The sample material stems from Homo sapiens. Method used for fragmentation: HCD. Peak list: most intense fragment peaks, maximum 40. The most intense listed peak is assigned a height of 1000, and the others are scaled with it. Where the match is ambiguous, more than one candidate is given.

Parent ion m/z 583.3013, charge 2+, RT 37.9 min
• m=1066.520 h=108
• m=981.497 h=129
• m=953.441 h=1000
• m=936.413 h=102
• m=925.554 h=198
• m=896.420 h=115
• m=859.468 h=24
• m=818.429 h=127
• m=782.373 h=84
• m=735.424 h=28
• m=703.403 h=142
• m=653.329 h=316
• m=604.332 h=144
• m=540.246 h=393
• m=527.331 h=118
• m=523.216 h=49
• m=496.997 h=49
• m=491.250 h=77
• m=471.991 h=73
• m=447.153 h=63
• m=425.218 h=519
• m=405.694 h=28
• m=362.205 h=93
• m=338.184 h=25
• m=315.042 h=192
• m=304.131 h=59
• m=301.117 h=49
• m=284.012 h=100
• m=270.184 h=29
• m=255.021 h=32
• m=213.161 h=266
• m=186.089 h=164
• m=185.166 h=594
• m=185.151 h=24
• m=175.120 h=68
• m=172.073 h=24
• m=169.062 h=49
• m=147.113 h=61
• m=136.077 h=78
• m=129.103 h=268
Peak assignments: 136.077 = immonium Y | 172.073 = GN internal | 175.120 = y_1 | 185.166 = a_2 | 213.161 = b_2 | 270.184 = b_3 | 301.117 = GNE internal | 338.184 = y_2 | 425.218 = y_3 | 523.216 = y_4-NH3 | 540.246 = y_4 | 653.329 = y_5 | 782.373 = y_6 | 896.420 = y_7 | 936.413 = y_8-NH3 | 953.441 = y_8 | 1066.520 = y_9
Assignment: VLGNELN(deam)SYR
Estimated probability: 99%
PTMs: deamidation on N7
Elemental formula: C50H80N14O18
Theoretical neutral mass: 1164.5775 Da
Explained intensity: 63%
Backbone bonds with an ion: 9 of 9
Measured neutral mass: 1164.588 Da